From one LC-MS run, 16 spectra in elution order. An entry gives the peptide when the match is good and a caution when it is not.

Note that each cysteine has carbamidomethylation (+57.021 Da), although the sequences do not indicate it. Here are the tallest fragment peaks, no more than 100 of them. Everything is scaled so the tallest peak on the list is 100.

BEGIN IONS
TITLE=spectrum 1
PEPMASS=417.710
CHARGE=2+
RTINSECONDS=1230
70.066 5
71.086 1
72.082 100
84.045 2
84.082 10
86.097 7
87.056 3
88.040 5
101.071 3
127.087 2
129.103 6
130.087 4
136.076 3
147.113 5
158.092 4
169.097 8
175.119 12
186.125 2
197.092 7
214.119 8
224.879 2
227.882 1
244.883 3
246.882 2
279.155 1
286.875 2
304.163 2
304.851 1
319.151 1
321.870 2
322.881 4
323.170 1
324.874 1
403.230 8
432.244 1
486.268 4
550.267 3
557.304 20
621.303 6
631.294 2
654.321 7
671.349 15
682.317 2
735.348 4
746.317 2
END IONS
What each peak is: 72.082 [imm(V)]; 84.045 [imm(E-H2O)]; 87.056 [imm(N)]; 158.092 [y1-NH3+]; 175.119 [y1+]; 186.125 [a2+]; 197.092 [b2-NH3+]; 214.119 [b2+]; 304.163 [y2+]; 403.230 [y3+]; 486.268 [y4-CH4SO+]; 550.267 [y4+]; 557.304 [y5-CH4SO+]; 621.303 [y5+]; 671.349 [y6-CH4SO+]; 735.348 [y6+]
Possible identities:
1) VNAM[Oxidation]VER: very strong, 99%
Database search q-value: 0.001

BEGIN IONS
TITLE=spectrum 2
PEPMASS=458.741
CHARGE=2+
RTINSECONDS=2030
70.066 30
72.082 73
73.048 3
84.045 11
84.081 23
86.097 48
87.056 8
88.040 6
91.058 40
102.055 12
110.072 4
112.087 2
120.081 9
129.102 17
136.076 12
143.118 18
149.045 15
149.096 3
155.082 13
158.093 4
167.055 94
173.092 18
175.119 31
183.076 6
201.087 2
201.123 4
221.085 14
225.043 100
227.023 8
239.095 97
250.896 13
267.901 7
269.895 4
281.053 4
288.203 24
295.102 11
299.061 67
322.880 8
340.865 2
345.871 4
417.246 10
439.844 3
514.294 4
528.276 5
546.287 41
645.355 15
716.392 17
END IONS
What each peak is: 72.082 [imm(V)]; 84.045 [imm(E-H2O)]; 86.097 [imm(L/I)]; 102.055 [a1+]; 112.087 [imm(R-NH3)]; 158.093 [y1-NH3+]; 173.092 [a2+]; 175.119 [y1+]; 183.076 [b2-H2O+]; 201.087 [b2+]; 288.203 [y2+]; 417.246 [y3+]; 528.276 [y4-H2O+]; 546.287 [y4+]; 645.355 [y5+]; 716.392 [y6+]
Possible identities:
1) EAAVEELR: very strong, 99%
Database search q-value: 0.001

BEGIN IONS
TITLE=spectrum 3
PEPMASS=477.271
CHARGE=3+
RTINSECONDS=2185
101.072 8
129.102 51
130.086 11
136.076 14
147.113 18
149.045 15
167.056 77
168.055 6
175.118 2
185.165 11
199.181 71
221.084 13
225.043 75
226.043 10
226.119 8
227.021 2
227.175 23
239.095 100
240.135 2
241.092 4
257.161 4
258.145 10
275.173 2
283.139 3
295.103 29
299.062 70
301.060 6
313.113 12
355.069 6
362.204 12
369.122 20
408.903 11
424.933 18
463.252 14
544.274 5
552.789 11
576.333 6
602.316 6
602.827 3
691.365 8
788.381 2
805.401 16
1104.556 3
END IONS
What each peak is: 101.072 [imm(Q)]; 129.102 [y1-H2O+]; 130.086 [y1-NH3+]; 147.113 [y1+]; 199.181 [a2+]; 227.175 [b2+]; 257.161 [y2-H2O+]; 258.145 [y2-NH3+]; 275.173 [y2+]; 362.204 [y3+]; 463.252 [y4+]; 544.274 [y10-NH3++]; 552.789 [y10++]; 576.333 [y5+]; 602.316 [y11++]; 691.365 [y6+]; 788.381 [y7-NH3+]; 805.401 [y7+]; 1104.556 [y10+]
Possible identities:
1) LLVGNKNDLTSQK: very strong, 99%
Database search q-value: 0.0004
Protein match: Ras-related protein RABD2b (RABD2B, Q9FPJ4)
Taxon: Arabidopsis thaliana

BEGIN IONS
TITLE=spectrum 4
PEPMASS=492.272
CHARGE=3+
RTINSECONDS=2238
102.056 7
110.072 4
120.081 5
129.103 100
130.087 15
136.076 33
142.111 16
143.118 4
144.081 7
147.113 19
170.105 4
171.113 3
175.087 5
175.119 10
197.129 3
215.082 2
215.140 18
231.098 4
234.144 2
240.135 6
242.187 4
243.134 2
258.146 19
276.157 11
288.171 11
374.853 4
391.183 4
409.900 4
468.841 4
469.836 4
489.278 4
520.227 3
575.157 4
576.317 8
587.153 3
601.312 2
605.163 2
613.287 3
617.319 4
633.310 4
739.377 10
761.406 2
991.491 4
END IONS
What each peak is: 102.056 [imm(E)]; 129.103 [y1-H2O+]; 130.087 [y1-NH3+]; 147.113 [y1+]; 234.144 [b4-NH3++]; 242.187 [b2+]; 258.146 [y2-H2O+]; 276.157 [y2+]; 391.183 [y3+]; 520.227 [y4+]; 617.319 [y10++]; 633.310 [y5+]; 761.406 [y6+]; 991.491 [y8+]
Possible identities:
1) LKLETEKLEDEK: very strong, 99%
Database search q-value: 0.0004

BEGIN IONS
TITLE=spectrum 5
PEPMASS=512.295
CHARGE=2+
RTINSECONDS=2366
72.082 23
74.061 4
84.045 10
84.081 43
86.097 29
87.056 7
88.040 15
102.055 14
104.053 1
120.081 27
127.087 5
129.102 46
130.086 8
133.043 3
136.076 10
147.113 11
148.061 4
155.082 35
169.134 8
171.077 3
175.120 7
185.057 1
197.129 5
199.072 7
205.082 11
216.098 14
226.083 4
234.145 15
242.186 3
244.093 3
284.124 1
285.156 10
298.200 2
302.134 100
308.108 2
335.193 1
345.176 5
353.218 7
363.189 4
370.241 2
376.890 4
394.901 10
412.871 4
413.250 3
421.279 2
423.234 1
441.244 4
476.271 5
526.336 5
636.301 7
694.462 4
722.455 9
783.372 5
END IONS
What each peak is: 72.082 [imm(V)]; 84.045 [imm(E-H2O)]; 84.081 [imm(K-NH3)]; 86.097 [imm(L/I)]; 102.055 [imm(E)]; 148.061 [y1+]; 205.082 [y2+]; 242.186 [b2+]; 284.124 [y3-H2O+]; 285.156 [int. QGV]; 302.134 [y3+]; 353.218 [b3-NH3+]; 370.241 [b3+]; 413.250 [int. KQGV]; 526.336 [b5+]; 694.462 [a7+]; 722.455 [b7+]
Possible identities:
1) LKQGVPVPGE: very strong, 99%
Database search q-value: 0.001

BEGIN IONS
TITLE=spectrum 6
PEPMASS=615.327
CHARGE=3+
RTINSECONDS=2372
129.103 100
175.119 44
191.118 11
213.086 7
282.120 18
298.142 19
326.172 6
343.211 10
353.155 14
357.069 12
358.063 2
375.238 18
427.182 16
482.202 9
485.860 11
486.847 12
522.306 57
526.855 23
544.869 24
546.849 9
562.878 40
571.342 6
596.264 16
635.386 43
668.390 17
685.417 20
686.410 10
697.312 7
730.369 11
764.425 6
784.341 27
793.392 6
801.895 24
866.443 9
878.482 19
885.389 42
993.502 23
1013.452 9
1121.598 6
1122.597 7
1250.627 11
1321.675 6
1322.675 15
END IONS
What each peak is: 175.119 [y1+]; 282.120 [int. GSH]; 353.155 [int. GSHA]; 375.238 [y3+]; 522.306 [y4+]; 635.386 [y5+]; 764.425 [y6+]; 793.392 [y14-NH3++]; 801.895 [y14++]; 878.482 [y7+]; 993.502 [y8+]; 1121.598 [y9+]; 1122.597 [y9+ M+1]; 1250.627 [y10+]; 1321.675 [y11+]; 1322.675 [b12+]
Possible identities:
1) LKGSHAEKDNELFSLR: very strong, 98%
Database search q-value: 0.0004

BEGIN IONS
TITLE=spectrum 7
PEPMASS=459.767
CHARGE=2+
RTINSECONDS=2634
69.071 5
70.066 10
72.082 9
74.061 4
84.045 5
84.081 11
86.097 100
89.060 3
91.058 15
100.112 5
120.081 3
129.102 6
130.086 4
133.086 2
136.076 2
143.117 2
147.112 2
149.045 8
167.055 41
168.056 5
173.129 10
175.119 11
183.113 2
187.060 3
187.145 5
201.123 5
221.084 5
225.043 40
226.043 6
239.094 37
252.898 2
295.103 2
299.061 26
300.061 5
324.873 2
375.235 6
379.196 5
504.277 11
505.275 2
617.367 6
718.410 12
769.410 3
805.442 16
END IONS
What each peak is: 74.061 [imm(T)]; 84.045 [imm(E-H2O)]; 86.097 [imm(L/I)]; 173.129 [a2+]; 175.119 [y1+]; 183.113 [b2-H2O+]; 201.123 [b2+]; 375.235 [y3+]; 504.277 [y4+]; 617.367 [y5+]; 718.410 [y6+]; 805.442 [y7+]
Possible identities:
1) ISTLESIR: moderate, 70%
2) ISTLESLR: very weak, 25%

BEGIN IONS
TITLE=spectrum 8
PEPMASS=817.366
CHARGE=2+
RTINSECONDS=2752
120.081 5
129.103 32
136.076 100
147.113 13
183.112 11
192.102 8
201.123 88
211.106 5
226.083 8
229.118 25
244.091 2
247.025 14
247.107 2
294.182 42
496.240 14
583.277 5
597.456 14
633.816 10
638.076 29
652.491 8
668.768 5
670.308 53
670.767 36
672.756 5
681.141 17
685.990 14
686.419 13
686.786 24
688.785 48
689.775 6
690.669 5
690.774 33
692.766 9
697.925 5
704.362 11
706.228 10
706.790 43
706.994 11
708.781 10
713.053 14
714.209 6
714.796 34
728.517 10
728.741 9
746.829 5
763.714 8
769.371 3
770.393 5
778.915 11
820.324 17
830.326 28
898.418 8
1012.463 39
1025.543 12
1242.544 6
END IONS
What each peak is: 120.081 [imm(F)]; 129.103 [y1-H2O+]; 136.076 [imm(Y)]; 147.113 [y1+]; 201.123 [a2+]; 211.106 [b2-H2O+]; 226.083 [int. EN-H2O]; 229.118 [b2+]; 244.091 [int. EN]; 294.182 [y2+]; 496.240 [y4+]; 583.277 [y5+]; 670.308 [y6+]; 769.371 [y7+]; 898.418 [y8+]; 1012.463 [y9+]; 1242.544 [y11+]
Possible identities:
1) EVYTENEVSSSDFK: very strong, 99%
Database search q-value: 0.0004

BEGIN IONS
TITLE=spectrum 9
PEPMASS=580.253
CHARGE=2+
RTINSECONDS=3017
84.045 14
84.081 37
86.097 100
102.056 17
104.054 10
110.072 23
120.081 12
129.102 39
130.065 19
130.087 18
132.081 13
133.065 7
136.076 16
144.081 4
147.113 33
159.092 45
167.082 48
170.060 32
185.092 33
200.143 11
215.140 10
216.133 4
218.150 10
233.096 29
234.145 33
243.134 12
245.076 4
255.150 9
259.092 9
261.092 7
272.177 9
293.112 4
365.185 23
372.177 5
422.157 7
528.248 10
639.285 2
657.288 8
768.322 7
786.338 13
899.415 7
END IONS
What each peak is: 84.045 [imm(E-H2O)]; 84.081 [imm(K-NH3)]; 86.097 [imm(L/I)]; 102.056 [a1+]; 104.054 [imm(M)]; 129.102 [y1-H2O+]; 130.087 [y1-NH3+]; 136.076 [imm(Y)]; 147.113 [y1+]; 215.140 [int. LE-CO]; 216.133 [y2-H2O+]; 233.096 [a2+]; 234.145 [y2+]; 243.134 [int. LE]; 259.092 [int. EE]; 261.092 [b2+]; 293.112 [int. EY]; 365.185 [y3+]; 372.177 [int. LEE]; 422.157 [int. EEY]; 528.248 [y4+]; 639.285 [y5-H2O+]; 657.288 [y5+]; 768.322 [y6-H2O+]; 786.338 [y6+]; 899.415 [y7+]
Possible identities:
1) EMLEEYMSK: very strong, 99%
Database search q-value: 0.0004

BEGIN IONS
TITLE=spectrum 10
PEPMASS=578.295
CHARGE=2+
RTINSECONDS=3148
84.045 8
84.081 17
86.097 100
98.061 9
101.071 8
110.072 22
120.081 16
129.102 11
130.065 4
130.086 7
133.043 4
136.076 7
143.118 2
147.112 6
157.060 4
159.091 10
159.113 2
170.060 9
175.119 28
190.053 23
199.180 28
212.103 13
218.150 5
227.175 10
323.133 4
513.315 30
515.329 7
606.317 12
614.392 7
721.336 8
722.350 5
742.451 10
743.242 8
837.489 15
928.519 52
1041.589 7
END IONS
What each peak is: 84.045 [imm(E-H2O)]; 86.097 [imm(L/I)]; 101.071 [imm(Q)]; 175.119 [y1+]; 190.053 [b1+]; 513.315 [y4+]; 837.489 [y7+]
Possible identities:
1) [Acetyl]-M[Oxidation]EPNIPIQR: strong, 95%
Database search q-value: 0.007

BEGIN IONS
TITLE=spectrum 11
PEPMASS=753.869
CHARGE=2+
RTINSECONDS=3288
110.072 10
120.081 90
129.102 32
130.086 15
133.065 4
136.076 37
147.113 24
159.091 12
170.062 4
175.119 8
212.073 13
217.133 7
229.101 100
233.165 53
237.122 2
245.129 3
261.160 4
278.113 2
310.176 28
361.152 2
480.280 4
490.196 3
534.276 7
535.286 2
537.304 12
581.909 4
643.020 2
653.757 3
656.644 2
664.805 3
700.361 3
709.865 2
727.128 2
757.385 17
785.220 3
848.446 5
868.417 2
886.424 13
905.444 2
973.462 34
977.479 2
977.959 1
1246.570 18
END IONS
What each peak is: 120.081 [imm(F)]; 129.102 [y1-H2O+]; 130.086 [y1-NH3+]; 136.076 [imm(Y)]; 147.113 [y1+]; 233.165 [a2+]; 261.160 [b2+]; 310.176 [y2+]; 537.304 [y4+]; 1246.570 [y10+]
Possible identities:
1) LFTGDCYLVQYK: strong, 90%
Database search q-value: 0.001

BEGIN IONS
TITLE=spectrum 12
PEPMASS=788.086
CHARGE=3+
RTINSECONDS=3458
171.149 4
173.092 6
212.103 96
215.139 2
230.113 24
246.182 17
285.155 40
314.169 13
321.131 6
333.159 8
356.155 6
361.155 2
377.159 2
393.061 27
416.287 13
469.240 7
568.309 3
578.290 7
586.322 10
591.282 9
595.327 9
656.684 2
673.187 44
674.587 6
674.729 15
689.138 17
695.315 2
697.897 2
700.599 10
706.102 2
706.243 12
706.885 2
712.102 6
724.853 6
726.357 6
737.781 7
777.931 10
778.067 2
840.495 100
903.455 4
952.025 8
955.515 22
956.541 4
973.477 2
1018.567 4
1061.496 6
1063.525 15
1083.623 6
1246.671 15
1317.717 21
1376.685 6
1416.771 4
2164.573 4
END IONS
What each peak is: 173.092 [b2+]; 212.103 [b3-H2O+]; 215.139 [int. TL]; 230.113 [b3+]; 246.182 [y2+]; 333.159 [a4+]; 361.155 [b4+]; 416.287 [y4+]; 840.495 [y9+]; 952.025 [y19++]; 955.515 [y10+]; 1083.623 [y11+]; 1246.671 [y12+]; 1317.717 [y13+]; 1416.771 [y14+]
Possible identities:
1) ATGMVGSQTLVAYKDPGNGVAVVK: very strong, 99%
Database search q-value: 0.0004

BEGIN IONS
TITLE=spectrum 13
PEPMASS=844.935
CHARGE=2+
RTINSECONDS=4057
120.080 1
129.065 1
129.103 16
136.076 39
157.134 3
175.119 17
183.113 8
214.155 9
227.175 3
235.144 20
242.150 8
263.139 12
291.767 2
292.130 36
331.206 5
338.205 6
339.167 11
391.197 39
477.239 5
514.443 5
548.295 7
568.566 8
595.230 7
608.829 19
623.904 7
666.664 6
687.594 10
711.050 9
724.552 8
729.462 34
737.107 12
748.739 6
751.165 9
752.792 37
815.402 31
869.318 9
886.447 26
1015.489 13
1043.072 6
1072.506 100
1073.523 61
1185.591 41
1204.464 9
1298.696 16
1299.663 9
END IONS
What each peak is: 129.065 [int. AG]; 136.076 [imm(Y)]; 175.119 [y1+]; 214.155 [int. QL-CO]; 227.175 [int. LL]; 235.144 [a2+]; 242.150 [int. QL]; 263.139 [b2+]; 292.130 [int. YQ]; 331.206 [y3+]; 391.197 [b3+]; 477.239 [y4-NH3+]; 815.402 [y7+]; 886.447 [y8+]; 1015.489 [y9+]; 1072.506 [y10+]; 1185.591 [y11+]; 1298.696 [y12+]
Possible identities:
1) VYQLLGEAGTYYGVR: very strong, 99%
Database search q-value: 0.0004

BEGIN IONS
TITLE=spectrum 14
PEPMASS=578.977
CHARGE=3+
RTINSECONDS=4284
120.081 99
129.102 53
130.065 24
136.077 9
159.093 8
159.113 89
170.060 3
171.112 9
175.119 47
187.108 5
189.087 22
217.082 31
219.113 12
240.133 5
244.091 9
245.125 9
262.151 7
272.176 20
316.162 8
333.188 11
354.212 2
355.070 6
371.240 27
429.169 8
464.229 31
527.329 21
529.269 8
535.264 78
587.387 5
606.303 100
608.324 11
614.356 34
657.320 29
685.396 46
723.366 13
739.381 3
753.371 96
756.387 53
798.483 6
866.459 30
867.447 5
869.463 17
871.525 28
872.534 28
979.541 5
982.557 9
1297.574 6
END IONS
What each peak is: 120.081 [imm(F)]; 129.102 [a2+]; 175.119 [y1+]; 219.113 [int. FA]; 244.091 [int. DQ]; 245.125 [y2-NH3+]; 262.151 [y2+]; 316.162 [y3-NH3+]; 333.188 [y3+]; 464.229 [y4+]; 535.264 [y5+]; 606.303 [y6+]; 657.320 [b6+]; 753.371 [y7+]; 756.387 [b7+]; 866.459 [y8+]; 979.541 [y9+]; 982.557 [b9+]
Possible identities:
1) GVEKDQVLLFAAMASR: very strong, 99%
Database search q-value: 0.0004

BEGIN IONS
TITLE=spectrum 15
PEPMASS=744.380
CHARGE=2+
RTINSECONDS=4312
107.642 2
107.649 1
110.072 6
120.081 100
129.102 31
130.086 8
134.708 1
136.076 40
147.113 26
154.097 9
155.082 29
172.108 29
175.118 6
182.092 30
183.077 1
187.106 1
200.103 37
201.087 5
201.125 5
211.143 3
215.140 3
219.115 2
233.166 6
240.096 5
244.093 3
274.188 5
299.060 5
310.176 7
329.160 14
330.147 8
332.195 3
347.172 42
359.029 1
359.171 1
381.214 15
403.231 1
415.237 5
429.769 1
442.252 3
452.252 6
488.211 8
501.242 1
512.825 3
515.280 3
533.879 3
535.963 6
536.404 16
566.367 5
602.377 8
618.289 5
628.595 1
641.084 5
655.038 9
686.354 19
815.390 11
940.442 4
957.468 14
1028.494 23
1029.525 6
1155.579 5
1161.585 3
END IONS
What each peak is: 120.081 [imm(F)]; 129.102 [y1-H2O+]; 130.086 [y1-NH3+]; 136.076 [imm(Y)]; 147.113 [y1+]; 172.108 [a2+]; 182.092 [b2-H2O+]; 183.077 [b2-NH3+]; 200.103 [b2+]; 201.087 [int. AE]; 219.115 [int. AF]; 310.176 [y2+]; 329.160 [b3-H2O+]; 330.147 [b3-NH3+]; 332.195 [int. AFI]; 347.172 [b3+]; 381.214 [y3+]; 403.231 [int. AFIA]; 452.252 [y4+]; 686.354 [y6+]; 815.390 [y7+]; 940.442 [y9-NH3+]; 957.468 [y9+]; 1028.494 [y10+]
Possible identities:
1) QAFIAAAESFAAYK: very strong, 99%
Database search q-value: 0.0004

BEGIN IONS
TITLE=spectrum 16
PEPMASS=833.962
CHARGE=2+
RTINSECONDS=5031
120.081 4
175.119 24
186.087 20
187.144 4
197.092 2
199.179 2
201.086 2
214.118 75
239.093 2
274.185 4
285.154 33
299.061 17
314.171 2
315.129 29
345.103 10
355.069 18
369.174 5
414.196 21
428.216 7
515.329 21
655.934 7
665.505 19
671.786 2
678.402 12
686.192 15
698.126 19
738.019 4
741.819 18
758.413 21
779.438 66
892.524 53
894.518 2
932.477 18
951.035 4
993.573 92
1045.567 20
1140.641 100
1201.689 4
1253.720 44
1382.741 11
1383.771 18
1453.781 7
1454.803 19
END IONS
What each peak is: 120.081 [imm(F)]; 175.119 [y1+]; 186.087 [int. NA]; 197.092 [b2-NH3+]; 201.086 [int. AE]; 214.118 [b2+]; 274.185 [y2+]; 285.154 [b3+]; 314.171 [int. AEL]; 315.129 [int. NAE]; 414.196 [b4+]; 428.216 [int. NAEL]; 515.329 [y5+]; 678.402 [y6+]; 779.438 [y7+]; 892.524 [y8+]; 993.573 [y9+]; 1140.641 [y10+]; 1253.720 [y11+]; 1453.781 [y13+]
Possible identities:
1) VNAELFTLTYGAIVR: very strong, 99%
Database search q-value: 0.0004

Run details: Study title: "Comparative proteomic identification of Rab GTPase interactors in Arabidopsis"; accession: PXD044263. Sample organism: Arabidopsis thaliana. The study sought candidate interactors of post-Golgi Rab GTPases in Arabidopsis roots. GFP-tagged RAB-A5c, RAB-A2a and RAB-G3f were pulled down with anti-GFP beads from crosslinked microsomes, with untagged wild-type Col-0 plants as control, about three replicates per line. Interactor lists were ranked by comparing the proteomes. Sample conditions: strain: Col-0; material: roots; treatment: naphthyl acetic acid; dose: 5 µM; time: 3 days after treatment (17 days growth); medium: 0.3x Murashige and Skoog, 1% sucrose, liquid; extract: anti-GFP co-immunoprecipitation of crosslinked microsomes. Cleaved with trypsin. The measurements were made on Q Exactive.